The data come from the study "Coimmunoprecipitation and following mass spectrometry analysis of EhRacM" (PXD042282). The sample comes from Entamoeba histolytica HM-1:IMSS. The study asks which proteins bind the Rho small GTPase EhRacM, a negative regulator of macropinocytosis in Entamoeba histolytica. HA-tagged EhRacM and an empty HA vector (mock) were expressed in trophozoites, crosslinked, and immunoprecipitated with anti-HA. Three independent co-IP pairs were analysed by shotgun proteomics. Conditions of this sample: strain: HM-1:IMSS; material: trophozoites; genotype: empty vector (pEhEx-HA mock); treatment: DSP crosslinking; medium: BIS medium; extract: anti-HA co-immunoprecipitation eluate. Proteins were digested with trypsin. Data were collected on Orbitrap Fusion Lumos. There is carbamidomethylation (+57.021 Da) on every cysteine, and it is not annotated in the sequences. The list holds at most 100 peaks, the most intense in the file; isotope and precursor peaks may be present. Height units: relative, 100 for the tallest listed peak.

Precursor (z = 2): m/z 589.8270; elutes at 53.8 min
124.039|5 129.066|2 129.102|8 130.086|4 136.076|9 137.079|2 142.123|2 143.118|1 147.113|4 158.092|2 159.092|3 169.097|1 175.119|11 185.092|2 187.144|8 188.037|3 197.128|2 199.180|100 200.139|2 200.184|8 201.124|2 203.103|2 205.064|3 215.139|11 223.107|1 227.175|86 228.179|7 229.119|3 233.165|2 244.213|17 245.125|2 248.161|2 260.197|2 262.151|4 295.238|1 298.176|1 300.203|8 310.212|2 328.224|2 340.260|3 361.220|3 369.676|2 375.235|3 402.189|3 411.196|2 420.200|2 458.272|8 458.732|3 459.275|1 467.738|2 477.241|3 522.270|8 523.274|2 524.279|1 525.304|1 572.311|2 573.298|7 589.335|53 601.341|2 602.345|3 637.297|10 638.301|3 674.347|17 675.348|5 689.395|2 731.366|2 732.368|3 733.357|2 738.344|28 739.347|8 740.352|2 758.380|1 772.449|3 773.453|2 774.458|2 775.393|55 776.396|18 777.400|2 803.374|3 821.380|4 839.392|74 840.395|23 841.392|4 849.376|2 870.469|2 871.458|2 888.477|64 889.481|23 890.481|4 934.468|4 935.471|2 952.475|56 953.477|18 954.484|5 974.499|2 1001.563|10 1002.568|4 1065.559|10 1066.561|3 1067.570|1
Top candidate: ILITTDM[+15.9949]LSR
Reliability: firm
Modified residues: oxidation on M7 | Monoisotopic mass: 1177.6377 Da | Precursor mass error: +1.5 ppm | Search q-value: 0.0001 | Protein match: RNA helicase (EHI_093900, C4LYI1) | Protein positions: 310-319 | Observed mass: 1177.639 Da | Order not fixed by the main ion series: none
Annotated peaks:
199.180  a2
227.175  b2
839.392  y7
888.477  y8-CH4SO
952.475  y8
775.393  y7-CH4SO
738.344  y6
889.481  y8-CH4SO isotope
840.395  y7 isotope
776.396  y7-CH4SO isotope
953.477  y8 isotope
674.347  y6-CH4SO
175.119  y1
215.139  IT internal
1065.559  y9
637.297  y5
1001.563  y9-CH4SO
522.270  y4
200.184  a2 isotope
187.144  IT-CO internal
739.347  y6 isotope
458.272  y4-CH4SO
228.179  b2 isotope
573.298  y5-CH4SO
954.484  y8 2nd isotope
675.348  y6-CH4SO isotope
890.481  y8-CH4SO 2nd isotope
841.392  y7 2nd isotope
1002.568  y9-CH4SO isotope
934.468  y8-H2O
262.151  y2
821.380  y7-H2O
1066.561  y9 isotope
375.235  y3
340.260  b3
638.301  y5 isotope
467.738  y8-H2O++
203.103  TT internal
369.676  y6++
310.212  LIT-H2O internal
740.352  y6 2nd isotope
245.125  y2-NH3
777.400  y7-CH4SO 2nd isotope
328.224  LIT internal
411.196  y7-H2O++
523.274  y4 isotope
935.471  y8-H2O isotope
201.124  LS internal
197.128  IT-H2O internal
420.200  y7++
185.092  TT-H2O internal
158.092  y1-NH3
459.275  y4-CH4SO isotope
1067.570  y9 2nd isotope